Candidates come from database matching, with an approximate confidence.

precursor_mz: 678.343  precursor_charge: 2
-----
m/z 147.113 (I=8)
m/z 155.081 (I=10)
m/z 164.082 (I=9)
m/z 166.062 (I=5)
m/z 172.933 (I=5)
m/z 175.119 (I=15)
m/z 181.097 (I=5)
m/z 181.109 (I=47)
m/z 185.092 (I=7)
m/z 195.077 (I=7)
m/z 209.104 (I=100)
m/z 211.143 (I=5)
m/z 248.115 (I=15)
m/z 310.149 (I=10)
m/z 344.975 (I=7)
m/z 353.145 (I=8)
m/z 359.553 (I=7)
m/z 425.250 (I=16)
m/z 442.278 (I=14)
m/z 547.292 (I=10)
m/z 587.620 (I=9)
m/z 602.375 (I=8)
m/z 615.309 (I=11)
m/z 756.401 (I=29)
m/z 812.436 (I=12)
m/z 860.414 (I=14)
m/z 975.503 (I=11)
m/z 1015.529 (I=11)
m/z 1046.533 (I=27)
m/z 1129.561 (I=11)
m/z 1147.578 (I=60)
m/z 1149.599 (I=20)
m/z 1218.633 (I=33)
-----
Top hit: HATAYQNQPLGR
Confidence: firm, 99%
PTMs: none | Calculated mass: 1354.6742 Da | Intensity explained: 64% | Cleavages seen: 7 of 11 | Protein: mitochondrial processing peptidase (MMYC01_208510, A0A175VUV3) | Protein's organism: Madurella mycetomatis | Measured neutral mass: 1354.671 Da | Specificity: one end was not made by the enzyme
Fragment assignments: 175.119 (y1) | 181.109 (a2) | 209.104 (b2) | 211.143 (internal PL) | 310.149 (b3) | 425.250 (y4-NH3) | 442.278 (y4) | 812.436 (y7) | 975.503 (y8) | 1046.533 (y9) | 1129.561 (y10-H2O) | 1147.578 (y10) | 1218.633 (y11)

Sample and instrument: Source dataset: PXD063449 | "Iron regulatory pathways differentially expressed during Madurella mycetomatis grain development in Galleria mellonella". organism=Madurella mycetomatis. Experimental condition: strain: MM55; material: mycelia; treatment: iron limitation; time: 7 days; medium: iron-deplete yeast nitrogen base with glucose and glutamine, pH 6.5; extract: SDS lysate, FASP tryptic digest. Digestion protease: trypsin. Acquisition details: instrument Q Exactive, fragmentation HCD.